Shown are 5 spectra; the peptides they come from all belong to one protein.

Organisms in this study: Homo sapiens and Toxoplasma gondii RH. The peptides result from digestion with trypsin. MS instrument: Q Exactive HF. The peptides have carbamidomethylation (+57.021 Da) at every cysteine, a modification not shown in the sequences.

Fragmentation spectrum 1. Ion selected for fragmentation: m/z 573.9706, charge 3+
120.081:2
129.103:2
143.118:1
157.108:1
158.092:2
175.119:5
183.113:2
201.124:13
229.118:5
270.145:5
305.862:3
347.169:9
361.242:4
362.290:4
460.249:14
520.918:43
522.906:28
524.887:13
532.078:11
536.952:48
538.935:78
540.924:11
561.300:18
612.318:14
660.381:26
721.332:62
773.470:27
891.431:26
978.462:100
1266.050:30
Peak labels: 978.462 -> y9, 721.332 -> y6, 891.431 -> y8, 561.300 -> y5, 460.249 -> y4, 201.124 -> a2, 347.169 -> y3, 175.119 -> y1, 229.118 -> b2, 158.092 -> y1-NH3, 157.108 -> y1-H2O
Plausible peptides:
#1 DLISSLISGLCTIGDR (prob. 0.99)

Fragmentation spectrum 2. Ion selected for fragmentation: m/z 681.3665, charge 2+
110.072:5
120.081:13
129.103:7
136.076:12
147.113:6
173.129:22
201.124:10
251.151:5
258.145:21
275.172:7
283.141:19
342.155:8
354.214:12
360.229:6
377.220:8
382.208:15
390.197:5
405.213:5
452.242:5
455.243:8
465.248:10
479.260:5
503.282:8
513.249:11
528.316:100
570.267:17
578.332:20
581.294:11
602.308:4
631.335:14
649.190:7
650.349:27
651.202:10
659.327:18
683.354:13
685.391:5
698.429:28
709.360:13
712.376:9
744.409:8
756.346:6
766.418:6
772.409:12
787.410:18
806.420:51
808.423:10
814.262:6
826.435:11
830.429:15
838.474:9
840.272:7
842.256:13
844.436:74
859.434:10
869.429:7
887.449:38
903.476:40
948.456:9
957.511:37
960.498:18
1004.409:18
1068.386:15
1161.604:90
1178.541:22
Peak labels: 1161.604 -> y10, 844.436 -> y7, 957.511 -> y8, 650.349 -> y5, 173.129 -> a2, 258.145 -> b3, 787.410 -> y6, 120.081 -> imm. F, 859.434 -> b8, 201.124 -> b2, 712.376 -> b7, 377.220 -> a4, 455.243 -> FIGH internal, 503.282 -> y4, 342.155 -> GHF internal, 129.103 -> y1-H2O, 275.172 -> y2, 147.113 -> y1, 479.260 -> y8²⁺, 405.213 -> b4, 390.197 -> y3, 110.072 -> imm. H
Plausible peptides:
#1 SIGFIGHFLDQK (prob. 0.99)

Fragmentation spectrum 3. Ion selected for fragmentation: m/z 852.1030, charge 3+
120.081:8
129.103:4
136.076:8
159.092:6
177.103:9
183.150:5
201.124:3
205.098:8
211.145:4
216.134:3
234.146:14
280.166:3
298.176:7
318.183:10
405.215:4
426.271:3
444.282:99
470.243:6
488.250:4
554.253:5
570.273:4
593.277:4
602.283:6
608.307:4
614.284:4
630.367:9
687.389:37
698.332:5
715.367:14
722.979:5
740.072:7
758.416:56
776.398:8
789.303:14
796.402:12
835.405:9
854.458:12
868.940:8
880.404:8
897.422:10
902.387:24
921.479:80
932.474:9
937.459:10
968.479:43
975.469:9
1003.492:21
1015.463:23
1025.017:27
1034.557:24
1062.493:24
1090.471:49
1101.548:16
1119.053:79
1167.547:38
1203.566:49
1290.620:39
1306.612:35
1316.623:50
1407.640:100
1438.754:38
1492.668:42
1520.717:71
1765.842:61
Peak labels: 1407.640 -> b13, 444.282 -> y4, 921.479 -> y8, 1119.053 -> y20²⁺, 1520.717 -> b14, 758.416 -> y7, 968.479 -> y17²⁺, 687.389 -> y6, 1025.017 -> y18²⁺, 1034.557 -> y9, 234.146 -> y2, 318.183 -> b3, 177.103 -> a2, 630.367 -> y5, 120.081 -> imm. F, 136.076 -> imm. Y, 205.098 -> b2, 298.176 -> PIS internal, 159.092 -> imm. W, 183.150 -> PI-CO internal, 488.250 -> b5-H2O, 405.215 -> b4, 129.103 -> y1-H2O, 211.145 -> PI internal, 426.271 -> y4-H2O, 280.166 -> PIS-H2O internal, 216.134 -> y2-H2O, 201.124 -> IS internal
Plausible peptides:
#1 GFISTISDDRGEELLYAGWPISK (prob. 0.99)

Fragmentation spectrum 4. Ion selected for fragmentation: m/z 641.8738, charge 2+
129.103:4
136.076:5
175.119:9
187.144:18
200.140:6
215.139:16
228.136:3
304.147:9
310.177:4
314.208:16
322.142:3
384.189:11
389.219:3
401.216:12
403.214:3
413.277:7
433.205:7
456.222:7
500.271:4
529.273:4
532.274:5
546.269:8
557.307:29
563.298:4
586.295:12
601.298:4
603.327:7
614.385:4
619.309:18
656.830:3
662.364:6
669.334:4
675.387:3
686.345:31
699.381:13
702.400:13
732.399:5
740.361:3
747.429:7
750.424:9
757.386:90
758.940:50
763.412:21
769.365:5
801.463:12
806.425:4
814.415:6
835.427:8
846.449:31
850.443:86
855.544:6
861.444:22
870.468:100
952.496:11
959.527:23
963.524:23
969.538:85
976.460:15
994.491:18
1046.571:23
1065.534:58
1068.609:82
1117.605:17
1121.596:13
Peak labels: 870.468 -> y8, 757.386 -> y7, 969.538 -> y9, 1068.609 -> y10, 686.345 -> y6, 557.307 -> y5, 187.144 -> a2, 215.139 -> b2, 314.208 -> b3, 401.216 -> y3, 384.189 -> y3-NH3, 175.119 -> y1, 413.277 -> b4, 740.361 -> y7-NH3
Plausible peptides:
#1 TIVVIAEGVPER (prob. 0.99)

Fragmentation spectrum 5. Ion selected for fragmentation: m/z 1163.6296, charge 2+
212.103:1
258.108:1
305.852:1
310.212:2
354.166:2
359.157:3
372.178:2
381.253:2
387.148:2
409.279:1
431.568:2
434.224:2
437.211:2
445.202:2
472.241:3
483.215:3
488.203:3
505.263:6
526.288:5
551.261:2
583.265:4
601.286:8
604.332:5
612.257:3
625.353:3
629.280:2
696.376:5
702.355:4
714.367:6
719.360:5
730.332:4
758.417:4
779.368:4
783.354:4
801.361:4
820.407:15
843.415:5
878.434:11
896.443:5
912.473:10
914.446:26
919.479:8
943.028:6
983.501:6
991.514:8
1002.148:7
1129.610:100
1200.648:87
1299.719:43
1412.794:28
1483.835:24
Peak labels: 1129.610 -> y11, 1200.648 -> y12, 1299.719 -> y13, 1412.794 -> y14, 914.446 -> b8, 1483.835 -> y15, 820.407 -> y8, 919.479 -> y9, 601.286 -> b5, 505.263 -> y5, 714.367 -> b6, 843.415 -> b7, 604.332 -> y6, 896.443 -> b8-H2O, 526.288 -> PLVTD internal, 719.360 -> y7, 583.265 -> b5-H2O, 488.203 -> TQEE internal, 359.157 -> TQE internal, 625.353 -> PLVTDV internal, 472.241 -> b4, 372.178 -> EEL internal, 381.253 -> LVAP internal, 354.166 -> EEL-H2O internal, 310.212 -> PLV internal, 434.224 -> y4, 258.108 -> QE internal
Plausible peptides:
#1 LTQEELEALVAPLVTDVATDAK (prob. 0.99)

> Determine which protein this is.
ATP citrate synthase (BN1205_064300, B9Q7D3, Toxoplasma gondii).

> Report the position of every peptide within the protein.
LTQEELEALVAPLVTDVATDAK (239-260), TIVVIAEGVPER (768-779), GFISTISDDRGEELLYAGWPISK (1014-1036), DLISSLISGLCTIGDR (1094-1109), SIGFIGHFLDQK (1241-1252).

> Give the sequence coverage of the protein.
The peptides cover 85 of the 1281 residues, i.e. 7%.